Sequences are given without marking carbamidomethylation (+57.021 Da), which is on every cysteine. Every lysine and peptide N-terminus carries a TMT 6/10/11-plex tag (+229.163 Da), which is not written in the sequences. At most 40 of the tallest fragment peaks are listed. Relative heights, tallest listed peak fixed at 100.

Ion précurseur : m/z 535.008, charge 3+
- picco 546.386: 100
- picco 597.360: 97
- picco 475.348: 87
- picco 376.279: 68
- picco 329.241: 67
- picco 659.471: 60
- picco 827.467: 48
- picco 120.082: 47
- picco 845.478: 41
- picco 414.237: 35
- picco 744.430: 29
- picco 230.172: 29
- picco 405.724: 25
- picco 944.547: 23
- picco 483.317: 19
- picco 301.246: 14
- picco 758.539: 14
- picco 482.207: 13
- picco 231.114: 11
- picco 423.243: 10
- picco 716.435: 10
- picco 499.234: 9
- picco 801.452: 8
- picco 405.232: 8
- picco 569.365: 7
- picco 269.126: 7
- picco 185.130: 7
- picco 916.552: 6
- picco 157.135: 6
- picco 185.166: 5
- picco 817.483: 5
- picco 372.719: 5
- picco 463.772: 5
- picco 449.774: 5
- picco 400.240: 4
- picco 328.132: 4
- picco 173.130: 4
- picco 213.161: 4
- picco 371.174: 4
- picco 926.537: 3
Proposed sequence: VPGNFTVIAVK (secure, 99%)
Mods: only the fixed ones
Molecular formula: C70[13C]8H129N15[15N]2O18
Calculated mass: 1601.9911 Da
Bonds covered: 9 of 10
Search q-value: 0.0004
Source protein: DNA repair protein RadA (radA, B8G1T4)
Order not shown by the fragments: P2-G3
Assigned peaks:
y(3)	546.386
b(4)	597.360
y(2)	475.348
y(1)	376.279
b(1)	329.241
y(4)	659.471
b(6)-H2O	827.467
imm(F)	120.082
b(6)	845.478
b(5)	744.430
cleaved tag	230.172
b(7)	944.547
b(3)	483.317
a(1)	301.246
y(5)	758.539
a(5)	716.435
a(4)	569.365
PGN internal	269.126
IA internal	185.130
a(7)	916.552
IA-CO internal	157.135
VI-CO internal	185.166
a(6)	817.483
VI internal	213.161
b(7)-H2O	926.537

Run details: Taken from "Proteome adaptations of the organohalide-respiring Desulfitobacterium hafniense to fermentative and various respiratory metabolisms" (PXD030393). Organism(s): Desulfitobacterium hafniense DCB-2. Experimental condition: strain: DCB-2; material: cells; extract: OFF-Gel peptide fraction; fraction: 12. The protease used was trypsin. MS/MS on Orbitrap Fusion Lumos, fragmentation by HCD.